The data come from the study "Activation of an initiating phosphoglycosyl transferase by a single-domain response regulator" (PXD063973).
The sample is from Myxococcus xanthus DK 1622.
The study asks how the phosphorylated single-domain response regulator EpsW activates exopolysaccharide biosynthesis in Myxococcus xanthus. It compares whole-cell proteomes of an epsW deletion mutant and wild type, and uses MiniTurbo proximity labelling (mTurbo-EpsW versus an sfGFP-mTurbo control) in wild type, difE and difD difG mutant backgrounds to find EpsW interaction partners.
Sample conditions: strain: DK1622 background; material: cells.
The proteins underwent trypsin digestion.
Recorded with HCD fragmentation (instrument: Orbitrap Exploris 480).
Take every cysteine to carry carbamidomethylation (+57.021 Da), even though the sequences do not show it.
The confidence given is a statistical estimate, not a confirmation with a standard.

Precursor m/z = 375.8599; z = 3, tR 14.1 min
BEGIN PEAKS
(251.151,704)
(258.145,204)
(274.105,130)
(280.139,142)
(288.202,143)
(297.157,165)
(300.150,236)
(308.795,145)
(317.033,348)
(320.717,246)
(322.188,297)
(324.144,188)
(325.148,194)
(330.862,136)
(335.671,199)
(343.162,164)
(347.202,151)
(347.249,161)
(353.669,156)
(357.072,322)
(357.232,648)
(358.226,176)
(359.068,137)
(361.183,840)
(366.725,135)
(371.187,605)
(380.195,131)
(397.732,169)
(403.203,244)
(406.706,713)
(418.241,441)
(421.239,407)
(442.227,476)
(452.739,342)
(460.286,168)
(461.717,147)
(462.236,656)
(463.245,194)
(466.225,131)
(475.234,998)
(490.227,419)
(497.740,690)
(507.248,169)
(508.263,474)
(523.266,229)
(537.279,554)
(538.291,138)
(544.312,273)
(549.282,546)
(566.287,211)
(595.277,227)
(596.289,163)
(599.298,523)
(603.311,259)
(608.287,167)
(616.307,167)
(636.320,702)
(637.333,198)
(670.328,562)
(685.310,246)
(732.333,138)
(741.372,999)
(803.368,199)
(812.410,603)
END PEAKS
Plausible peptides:
#1 LEAAAAHWEK - 0.99
Chemical formula: C51H76N14O15
Calculated monoisotopic mass: 1124.5615 Da
Precursor mass error: -3.2 ppm
Explained intensity: 34%
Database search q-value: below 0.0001
Protein: Serine/threonine protein kinase (MXAN_0525, Q1DEX9)
Position in protein: 702-711
Species: Myxococcus xanthus
Precursor neutral mass: 1124.558 Da
Explained peaks: 258.15 y2-H2O; 280.14 AAH internal; 300.15 y4++; 335.67 y5++; 343.16 EAAA internal; 371.19 y6++; 406.71 y7++; 442.23 y8++; 462.24 y3; 490.23 b9++; 497.74 y9-H2O++; 599.30 y4; 670.33 y5; 741.37 y6; 812.41 y7